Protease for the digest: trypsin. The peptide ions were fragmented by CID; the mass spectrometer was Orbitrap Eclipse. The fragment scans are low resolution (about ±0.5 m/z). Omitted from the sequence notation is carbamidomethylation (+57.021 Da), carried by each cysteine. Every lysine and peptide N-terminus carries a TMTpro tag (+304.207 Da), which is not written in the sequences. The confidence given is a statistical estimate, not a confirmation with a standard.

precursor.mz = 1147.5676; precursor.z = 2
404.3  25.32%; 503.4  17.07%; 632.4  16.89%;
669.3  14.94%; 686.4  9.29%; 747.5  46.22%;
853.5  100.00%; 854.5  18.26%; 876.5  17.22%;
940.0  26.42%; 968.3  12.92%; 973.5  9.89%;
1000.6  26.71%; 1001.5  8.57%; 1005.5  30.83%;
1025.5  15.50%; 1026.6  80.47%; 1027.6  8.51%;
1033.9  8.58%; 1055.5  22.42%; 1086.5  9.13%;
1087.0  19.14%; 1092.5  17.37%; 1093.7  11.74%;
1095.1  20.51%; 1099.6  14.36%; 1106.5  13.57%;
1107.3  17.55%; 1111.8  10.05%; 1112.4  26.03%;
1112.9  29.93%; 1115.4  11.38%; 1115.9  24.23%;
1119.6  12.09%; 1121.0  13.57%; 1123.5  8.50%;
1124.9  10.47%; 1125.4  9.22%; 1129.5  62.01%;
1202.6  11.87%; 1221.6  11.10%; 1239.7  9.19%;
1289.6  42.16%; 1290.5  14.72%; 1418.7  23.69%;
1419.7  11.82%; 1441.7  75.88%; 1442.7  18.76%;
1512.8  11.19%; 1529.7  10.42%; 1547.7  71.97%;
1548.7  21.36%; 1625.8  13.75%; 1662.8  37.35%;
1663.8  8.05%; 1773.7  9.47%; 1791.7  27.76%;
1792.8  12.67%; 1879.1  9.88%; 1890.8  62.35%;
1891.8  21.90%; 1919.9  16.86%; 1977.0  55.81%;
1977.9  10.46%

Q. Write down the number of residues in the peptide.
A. Residues: 17.

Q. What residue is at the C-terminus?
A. Arginine, i.e. R.

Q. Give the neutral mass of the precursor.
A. Mass (neutral) 2293.121 Da, computed as (m/z − 1.00728) × 2.

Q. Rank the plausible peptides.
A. VVEDEESFSDALSYMLR, 99%

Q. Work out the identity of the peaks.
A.
404.3 → b(1)
503.4 → b(2)
632.4 → b(3)
669.3 → y(5)
747.5 → b(4)
853.5 → y(7)
854.5 → y(7) 13C
876.5 → b(5)
968.3 → y(8)
1005.5 → b(6)
1055.5 → y(9)
1092.5 → b(7)
1093.7 → b(7) 13C
1202.6 → y(10)
1221.6 → b(8)-H2O
1239.7 → b(8)
1289.6 → y(11)
1290.5 → y(11) 13C
1418.7 → y(12)
1419.7 → y(12) 13C
1441.7 → b(10)
1442.7 → b(10) 13C
1512.8 → b(11)
1529.7 → y(13)-H2O
1547.7 → y(13)
1548.7 → y(13) 13C
1625.8 → b(12)
1662.8 → y(14)
1663.8 → y(14) 13C
1773.7 → y(15)-H2O
1791.7 → y(15)
1792.8 → y(15) 13C
1890.8 → y(16)
1891.8 → y(16) 13C

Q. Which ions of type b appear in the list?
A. b1, b2, b3, b4, b5, b6, b7, b8, b10, b11 and b12.

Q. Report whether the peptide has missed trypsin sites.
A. It has none.

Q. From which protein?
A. Sensory transduction protein RegX3 (KY5_3736c, A0A291QBA7), residues 6 to 22; number of other genes with the same peptide: 1.

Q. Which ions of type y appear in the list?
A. y5, y7, y8, y9, y10, y11, y12, y13, y14, y15 and y16.